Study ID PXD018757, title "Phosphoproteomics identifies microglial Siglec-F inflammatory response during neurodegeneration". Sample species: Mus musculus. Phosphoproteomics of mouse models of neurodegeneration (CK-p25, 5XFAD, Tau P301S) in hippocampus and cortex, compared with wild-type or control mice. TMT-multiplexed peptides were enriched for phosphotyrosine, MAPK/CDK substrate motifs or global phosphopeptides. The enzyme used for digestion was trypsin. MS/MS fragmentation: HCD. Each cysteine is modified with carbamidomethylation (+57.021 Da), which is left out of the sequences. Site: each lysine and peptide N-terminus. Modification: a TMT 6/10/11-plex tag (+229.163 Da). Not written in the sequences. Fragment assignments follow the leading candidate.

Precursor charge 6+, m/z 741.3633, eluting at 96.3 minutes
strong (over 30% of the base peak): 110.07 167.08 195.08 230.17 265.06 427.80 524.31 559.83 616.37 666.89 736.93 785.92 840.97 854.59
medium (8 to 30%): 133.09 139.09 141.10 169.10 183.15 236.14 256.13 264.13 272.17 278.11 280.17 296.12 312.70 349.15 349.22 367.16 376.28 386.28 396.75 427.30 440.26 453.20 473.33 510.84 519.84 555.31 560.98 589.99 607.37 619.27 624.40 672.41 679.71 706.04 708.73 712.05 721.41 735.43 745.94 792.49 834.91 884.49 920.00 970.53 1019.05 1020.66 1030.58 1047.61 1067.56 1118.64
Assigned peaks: 559.83 y11²⁺, 524.31 y10²⁺, 427.80 b4-H3PO4²⁺, 110.07 imm H, 854.59 b4-H3PO4, 230.17 intact tag, 265.06 int. PS[Phospho], 666.89 y13²⁺, 840.97 y16²⁺, 785.92 b10-H3PO4²⁺, 616.37 y12²⁺, 1118.64 y11, 453.20 int. PPEE, 396.75 y7²⁺, 1047.61 y10, 792.49 y7, 920.00 y18²⁺, 884.49 y17²⁺, 169.10 int. AP, 970.53 y19²⁺, 834.91 b10²⁺, 141.10 int. AP-CO, 624.40 y5, 256.13 int. ASP, 560.98 y16³⁺, 679.71 y20³⁺, 607.37 y5-NH3, 312.70 y5²⁺, 1030.58 y10-NH3, 1019.05 y20²⁺, 735.43 y14²⁺, 589.99 y17³⁺, 721.41 b9-H3PO4²⁺, 440.26 y8²⁺, 272.17 y2, 386.28 b3²⁺
Match: IAKT[Phospho]PS[Phospho]PPEEPS[Phospho]PLPS[Phospho]PTASPNHTLAPASPAPVRPR
Assignment confidence: probable, 90%
Explained intensity: 61%; Observed mass: 4442.136 Da